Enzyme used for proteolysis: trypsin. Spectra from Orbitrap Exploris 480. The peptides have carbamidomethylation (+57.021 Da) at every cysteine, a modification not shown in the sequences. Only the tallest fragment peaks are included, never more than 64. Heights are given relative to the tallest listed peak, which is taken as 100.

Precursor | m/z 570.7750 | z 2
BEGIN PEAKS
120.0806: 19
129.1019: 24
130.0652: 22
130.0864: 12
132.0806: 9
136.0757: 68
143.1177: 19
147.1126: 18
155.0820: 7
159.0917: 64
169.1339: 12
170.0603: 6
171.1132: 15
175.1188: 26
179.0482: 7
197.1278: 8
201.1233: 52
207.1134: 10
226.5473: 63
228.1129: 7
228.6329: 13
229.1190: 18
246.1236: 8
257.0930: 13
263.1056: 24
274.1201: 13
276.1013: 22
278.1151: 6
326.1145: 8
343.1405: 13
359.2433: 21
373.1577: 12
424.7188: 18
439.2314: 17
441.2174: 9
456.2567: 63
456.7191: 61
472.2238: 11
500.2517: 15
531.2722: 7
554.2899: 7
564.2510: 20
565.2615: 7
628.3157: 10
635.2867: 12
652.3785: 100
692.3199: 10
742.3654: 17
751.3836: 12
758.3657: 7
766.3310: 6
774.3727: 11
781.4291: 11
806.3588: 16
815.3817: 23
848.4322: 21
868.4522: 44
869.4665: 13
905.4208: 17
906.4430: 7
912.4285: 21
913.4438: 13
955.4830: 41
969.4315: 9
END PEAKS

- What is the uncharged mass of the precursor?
  Using (m/z − 1.00728) × 2, the mass is 1139.535 Da.

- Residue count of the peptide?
  10 residues long.

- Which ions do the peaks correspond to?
  147.1126: y_1
441.2174: y_3
758.3657: y_6
815.3817: y_7
912.4285: y_8
456.7191: y_8 2+
229.1190: b_2
129.1019: y_1-H2O
130.0864: y_1-NH3
751.3836: y_7-CH4SO
848.4322: y_8-CH4SO
424.7188: y_8-CH4SO 2+
201.1233: a_2
276.1013: internal GAM(+15.99)
373.1577: internal PGAM(+15.99)
472.2238: internal PGAM(+15.99)V
635.2867: internal PGAM(+15.99)VY
136.0757: Y immonium

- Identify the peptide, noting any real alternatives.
  - VEPGAM(+15.99)VYMK 95%

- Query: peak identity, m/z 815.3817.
  m/z 815.3817 is due to y_7, that is, the last 7 residues (GAMVYMK), charge 1+.

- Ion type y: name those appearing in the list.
  y1, y3, y6, y7 and y8.